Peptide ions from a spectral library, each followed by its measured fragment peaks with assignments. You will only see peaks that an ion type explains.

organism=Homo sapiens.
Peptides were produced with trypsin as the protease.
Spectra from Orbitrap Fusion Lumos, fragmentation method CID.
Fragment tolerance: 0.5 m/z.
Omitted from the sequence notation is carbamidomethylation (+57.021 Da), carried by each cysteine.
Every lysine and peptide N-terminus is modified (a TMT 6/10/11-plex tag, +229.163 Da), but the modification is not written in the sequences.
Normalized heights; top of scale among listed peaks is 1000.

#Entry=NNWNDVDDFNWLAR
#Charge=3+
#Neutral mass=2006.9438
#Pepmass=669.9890
m/z (Th)	int	label
246.10	175	y2
359.24	222	y3
458.32	122	b2
486.74	661	b6^2
519.05	115	y8^2
545.26	277	y4
559.39	160	y9-18^2
568.34	164	y9^2
644.30	387	b3
758.43	139	b4
806.42	232	y6
825.48	971	b11^2
873.40	833	b5
874.36	190	b5 13C
882.06	1000	b12^2
917.51	466	b13^2
921.40	304	y7
972.44	182	b6
1036.47	915	y8
1037.41	249	y8 13C
1202.44	116	b8
//
Posterior probability: 0.99

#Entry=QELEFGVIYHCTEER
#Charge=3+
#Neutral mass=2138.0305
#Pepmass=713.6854
m/z (Th)	int	label
304.13	418	y2
498.03	404	y7^2
534.28	196	y4
554.48	410	y8^2
600.28	186	b3
694.33	780	y5
695.32	404	y5 13C
729.39	525	b4
730.39	276	b4 13C
803.69	213	b11^2
831.34	1000	y6
832.30	674	y6 13C
876.42	186	b5
933.49	768	b6
934.52	558	b6 13C
983.30	561	b14^2
994.37	835	y7
1032.53	783	b7
1107.42	275	y8
1145.57	362	b8
1308.69	171	b9
//
Posterior probability: 0.99

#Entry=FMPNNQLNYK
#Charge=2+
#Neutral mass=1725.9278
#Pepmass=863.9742
m/z (Th)	int	label
376.25	596	y1
480.30	218	a2
508.27	408	b2
610.41	387	y8^2
653.24	150	y3
719.36	215	b4
815.37	563	b5-18
855.80	1000	precursor-17^2
961.54	142	b6
1219.62	646	y8
1334.67	169	b9-17
1351.65	403	b9
1352.74	187	b9 13C
//
Posterior probability: 0.98